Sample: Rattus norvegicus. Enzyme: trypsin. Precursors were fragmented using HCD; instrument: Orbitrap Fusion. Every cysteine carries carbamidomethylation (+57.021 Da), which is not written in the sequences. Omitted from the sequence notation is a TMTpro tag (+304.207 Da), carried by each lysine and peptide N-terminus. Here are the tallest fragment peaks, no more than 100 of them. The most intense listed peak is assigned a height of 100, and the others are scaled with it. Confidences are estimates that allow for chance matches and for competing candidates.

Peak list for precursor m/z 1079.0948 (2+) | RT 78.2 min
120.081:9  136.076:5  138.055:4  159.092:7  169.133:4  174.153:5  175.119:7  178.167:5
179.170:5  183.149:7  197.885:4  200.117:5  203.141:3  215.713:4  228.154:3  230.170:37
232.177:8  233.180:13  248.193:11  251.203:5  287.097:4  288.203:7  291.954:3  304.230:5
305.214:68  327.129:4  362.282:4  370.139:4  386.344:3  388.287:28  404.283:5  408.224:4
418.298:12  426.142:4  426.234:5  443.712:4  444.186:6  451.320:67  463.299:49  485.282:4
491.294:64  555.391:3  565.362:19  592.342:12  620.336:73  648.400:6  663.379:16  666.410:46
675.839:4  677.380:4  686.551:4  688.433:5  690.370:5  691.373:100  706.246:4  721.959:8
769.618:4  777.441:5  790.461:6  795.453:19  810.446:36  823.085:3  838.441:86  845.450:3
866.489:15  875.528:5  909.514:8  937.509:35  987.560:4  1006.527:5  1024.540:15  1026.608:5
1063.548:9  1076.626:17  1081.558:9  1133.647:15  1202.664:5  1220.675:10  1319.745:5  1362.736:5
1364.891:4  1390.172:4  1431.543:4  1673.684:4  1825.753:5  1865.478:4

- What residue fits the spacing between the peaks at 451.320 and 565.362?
  The two peaks differ by 114.042; this matches asparagine (N), residue mass 114.043.

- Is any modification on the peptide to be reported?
  No.

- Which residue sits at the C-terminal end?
  Lysine, K.

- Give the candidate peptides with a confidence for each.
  {"WEAFVSGPLAETNK": "very strong"}

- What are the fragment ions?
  {"120.08": "F immonium", "159.09": "W immonium", "305.21": "cleaved tag", "451.32": "y1", "463.30": "a1", "491.29": "b1", "565.36": "y2", "592.34": "a2", "620.34": "b2", "648.40": "y3-H2O", "663.38": "a3", "666.41": "y3", "691.37": "b3", "777.44": "y4-H2O", "795.45": "y4", "810.45": "a4", "838.44": "b4", "866.49": "y5", "909.51": "a5", "937.51": "b5", "1006.53": "b6-H2O", "1024.54": "b6", "1063.55": "b7-H2O", "1076.63": "y7", "1081.56": "b7", "1133.65": "y8", "1202.66": "y9-H2O", "1220.68": "y9", "1319.75": "y10", "1362.74": "b10"}

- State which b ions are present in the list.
  b1, b2, b3, b4, b5, b6, b7 and b10.